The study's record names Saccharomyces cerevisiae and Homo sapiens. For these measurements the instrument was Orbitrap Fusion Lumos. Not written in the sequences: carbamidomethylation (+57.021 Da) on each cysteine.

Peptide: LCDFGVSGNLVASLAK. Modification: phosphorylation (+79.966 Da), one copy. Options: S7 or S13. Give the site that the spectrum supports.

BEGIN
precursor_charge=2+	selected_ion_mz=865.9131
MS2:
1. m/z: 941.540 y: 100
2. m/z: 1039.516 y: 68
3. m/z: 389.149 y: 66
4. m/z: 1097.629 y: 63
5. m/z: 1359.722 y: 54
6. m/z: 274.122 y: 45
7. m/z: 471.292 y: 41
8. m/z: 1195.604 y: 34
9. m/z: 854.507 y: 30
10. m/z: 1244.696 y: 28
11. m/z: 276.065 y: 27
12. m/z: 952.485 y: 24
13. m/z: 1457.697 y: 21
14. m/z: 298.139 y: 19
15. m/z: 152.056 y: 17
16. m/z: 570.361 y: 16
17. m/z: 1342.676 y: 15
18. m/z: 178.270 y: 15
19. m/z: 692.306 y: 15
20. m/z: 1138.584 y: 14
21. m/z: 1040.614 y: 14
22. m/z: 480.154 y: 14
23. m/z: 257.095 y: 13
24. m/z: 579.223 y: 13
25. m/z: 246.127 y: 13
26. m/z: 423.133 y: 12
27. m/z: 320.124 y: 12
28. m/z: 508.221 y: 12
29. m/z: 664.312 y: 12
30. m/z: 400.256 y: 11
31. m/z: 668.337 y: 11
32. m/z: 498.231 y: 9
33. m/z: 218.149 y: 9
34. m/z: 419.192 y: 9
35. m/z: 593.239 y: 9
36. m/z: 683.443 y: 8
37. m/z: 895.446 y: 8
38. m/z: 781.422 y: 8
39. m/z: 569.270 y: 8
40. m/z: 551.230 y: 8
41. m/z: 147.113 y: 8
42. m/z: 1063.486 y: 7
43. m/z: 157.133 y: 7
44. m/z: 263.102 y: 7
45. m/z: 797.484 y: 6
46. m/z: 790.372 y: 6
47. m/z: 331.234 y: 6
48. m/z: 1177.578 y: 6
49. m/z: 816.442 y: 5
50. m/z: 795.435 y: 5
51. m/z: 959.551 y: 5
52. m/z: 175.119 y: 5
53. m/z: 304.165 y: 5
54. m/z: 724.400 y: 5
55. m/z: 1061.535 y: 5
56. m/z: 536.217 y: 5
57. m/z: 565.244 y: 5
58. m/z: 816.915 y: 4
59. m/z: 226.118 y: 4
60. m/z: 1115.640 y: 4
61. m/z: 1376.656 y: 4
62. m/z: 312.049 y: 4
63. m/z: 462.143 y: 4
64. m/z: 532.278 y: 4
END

y_4 at 498.231, y_6 at 668.337 and y_9 at 952.485 can be matched with the modification on S13, but not with it on S7. The site turns out to be S13: LCDFGVSGNLVAS(ph)LAK.

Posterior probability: 0.99
Peak identities: 941.540: y_10-H3PO4, 1039.516: y_10, 389.149: b_3, 1097.629: y_12-H3PO4, 1359.722: y_14-H3PO4, 274.122: b_2, 471.292: y_5-H3PO4, 1195.604: y_12, 854.507: y_9-H3PO4, 1244.696: y_13-H3PO4, 276.065: int. CD, 952.485: y_9, 1457.697: y_14, 570.361: y_6-H3PO4, 1342.676: y_13, 692.306: b_6, 1138.584: y_11, 1040.614: y_11-H3PO4, 480.154: int. CDFG, 246.127: a_2, 423.133: int. CDF, 320.124: int. DFG, 508.221: a_4, 664.312: a_6, 400.256: y_4-H3PO4, 668.337: y_6, 498.231: y_4, 218.149: y_2, 419.192: int. DFGV, 593.239: b_5, 683.443: y_7-H3PO4, 781.422: y_7, 569.270: y_5, 147.113: y_1, 1063.486: b_10, 263.102: int. DF, 797.484: y_8-H3PO4, 331.234: y_3, 304.165: int. FGV, 536.217: b_4, 565.244: a_5